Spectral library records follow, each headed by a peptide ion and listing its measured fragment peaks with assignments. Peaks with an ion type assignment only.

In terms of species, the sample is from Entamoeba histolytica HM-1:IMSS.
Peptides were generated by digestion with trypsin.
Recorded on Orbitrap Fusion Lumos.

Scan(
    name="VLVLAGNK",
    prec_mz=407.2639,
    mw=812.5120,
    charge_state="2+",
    ions={
    86.096: (100, "L/I immonium"),
    129.102: (49, "y1-H2O"),
    130.086: (21, "y1-NH3"),
    147.113: (60, "y1"),
    185.165: (84, "a2"),
    213.160: (54, "b2"),
    261.157: (15, "y2"),
    318.177: (18, "y3"),
    389.215: (31, "y4"),
    502.298: (33, "y5"),
    601.366: (56, "y6"),
    714.449: (14, "y7")
}
)
Certainty: 99%